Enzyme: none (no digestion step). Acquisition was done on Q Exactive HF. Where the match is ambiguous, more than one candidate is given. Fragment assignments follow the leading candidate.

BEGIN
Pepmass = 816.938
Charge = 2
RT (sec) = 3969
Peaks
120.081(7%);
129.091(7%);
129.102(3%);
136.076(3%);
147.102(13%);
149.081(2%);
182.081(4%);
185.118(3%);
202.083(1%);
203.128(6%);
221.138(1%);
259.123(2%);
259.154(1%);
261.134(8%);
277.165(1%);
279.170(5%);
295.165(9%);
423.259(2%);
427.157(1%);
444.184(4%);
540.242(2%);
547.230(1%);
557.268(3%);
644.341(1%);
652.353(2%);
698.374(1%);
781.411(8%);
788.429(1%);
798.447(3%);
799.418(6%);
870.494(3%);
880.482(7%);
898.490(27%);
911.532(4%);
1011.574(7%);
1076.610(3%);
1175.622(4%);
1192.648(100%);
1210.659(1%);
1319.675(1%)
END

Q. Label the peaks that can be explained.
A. 120.08 (imm(F)); 202.08 (b2); 279.17 (y2); 427.16 (b4-NH3); 444.18 (b4); 540.24 (b5-NH3); 557.27 (b5); 798.45 (b7); 911.53 (b8); 1076.61 (y10); 1192.65 (b11-H2O); 1210.66 (b11)

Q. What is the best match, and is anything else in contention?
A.
* NSNQIKILGNQGSFL - 0.99

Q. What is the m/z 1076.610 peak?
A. The peak at m/z 1076.610 is assigned to y10, which represents the last 10 residues (KILGNQGSFL), charge 1+.

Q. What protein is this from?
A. T-cell surface glycoprotein CD4 (CD4, P01730, Homo sapiens), residues 55 to 69.

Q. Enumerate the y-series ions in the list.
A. y2 and y10.

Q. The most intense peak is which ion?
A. m/z 1192.648 is due to b11-H2O, that is, the first 11 residues (NSNQIKILGNQ), charge 1+ after loss of water.